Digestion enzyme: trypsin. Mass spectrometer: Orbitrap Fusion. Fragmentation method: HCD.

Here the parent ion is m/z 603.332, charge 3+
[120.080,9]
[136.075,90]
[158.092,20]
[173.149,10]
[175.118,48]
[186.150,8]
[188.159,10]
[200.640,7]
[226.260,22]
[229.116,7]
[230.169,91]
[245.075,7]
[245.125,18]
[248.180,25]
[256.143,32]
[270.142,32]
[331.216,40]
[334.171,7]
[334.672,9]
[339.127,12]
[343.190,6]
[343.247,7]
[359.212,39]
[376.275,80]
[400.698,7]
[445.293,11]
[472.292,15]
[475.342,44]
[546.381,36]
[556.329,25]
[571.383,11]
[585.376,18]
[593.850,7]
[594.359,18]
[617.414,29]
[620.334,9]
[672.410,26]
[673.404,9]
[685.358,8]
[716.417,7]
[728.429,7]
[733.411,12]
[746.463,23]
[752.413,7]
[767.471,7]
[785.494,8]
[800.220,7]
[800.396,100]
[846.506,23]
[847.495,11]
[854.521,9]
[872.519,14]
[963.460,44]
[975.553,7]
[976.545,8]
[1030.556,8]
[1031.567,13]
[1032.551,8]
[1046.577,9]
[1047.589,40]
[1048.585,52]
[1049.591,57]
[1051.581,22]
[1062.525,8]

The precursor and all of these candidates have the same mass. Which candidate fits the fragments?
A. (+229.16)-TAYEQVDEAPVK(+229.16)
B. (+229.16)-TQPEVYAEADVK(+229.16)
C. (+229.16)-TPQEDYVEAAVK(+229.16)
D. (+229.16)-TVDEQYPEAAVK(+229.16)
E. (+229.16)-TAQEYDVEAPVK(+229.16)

(+229.16)-TPQEDYVEAAVK(+229.16), option C.

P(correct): 99%
Marked peaks:
* 136.075 = imm(Y)
* 230.169 = tag ion
* 331.216 = b1
* 376.275 = y1
* 475.342 = y2
* 546.381 = y3
* 556.329 = b3
* 617.414 = y4
* 746.463 = y5
* 800.396 = b5
* 963.460 = b6
* 1062.525 = b7